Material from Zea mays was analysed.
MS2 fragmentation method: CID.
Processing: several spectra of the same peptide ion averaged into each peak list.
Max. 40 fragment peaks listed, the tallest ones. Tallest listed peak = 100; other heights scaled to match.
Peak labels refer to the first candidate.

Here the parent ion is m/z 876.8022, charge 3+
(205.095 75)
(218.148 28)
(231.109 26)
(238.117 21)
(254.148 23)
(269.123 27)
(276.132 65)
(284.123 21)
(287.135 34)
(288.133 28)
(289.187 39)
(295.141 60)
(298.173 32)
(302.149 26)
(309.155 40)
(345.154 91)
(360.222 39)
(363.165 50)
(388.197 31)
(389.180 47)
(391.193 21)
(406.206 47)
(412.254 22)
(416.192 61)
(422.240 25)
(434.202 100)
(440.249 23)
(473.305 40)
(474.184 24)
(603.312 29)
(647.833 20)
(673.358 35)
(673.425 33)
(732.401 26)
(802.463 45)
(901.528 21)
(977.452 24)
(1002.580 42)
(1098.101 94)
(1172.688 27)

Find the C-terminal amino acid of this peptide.
K = lysine.

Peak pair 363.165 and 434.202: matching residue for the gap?
They sit 71.037 apart, and that matches alanine (A) (residue mass 71.037).

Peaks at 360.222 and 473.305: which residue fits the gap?
They sit 113.083 apart, and that matches leucine or isoleucine (L/I) (residue mass 113.084).

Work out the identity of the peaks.
218.148 y(2); 289.187 y(3); 360.222 y(4); 473.305 y(5); 673.425 y(7); 802.463 y(8); 901.528 y(9); 1002.580 y(10); 1172.688 y(12); 1098.101 y(21)^2; 205.095 b(2); 276.132 b(3); 363.165 b(4); 434.202 b(5); 345.154 b(4)-18; 416.192 b(5)-18; 406.206 a(5); 287.135 int. GASA; 440.249 int. PAGTI; 603.312 int. PAGTIY

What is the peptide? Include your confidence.
FGASAPAGTIYKEYGITVESIIAAAK, firm, 99%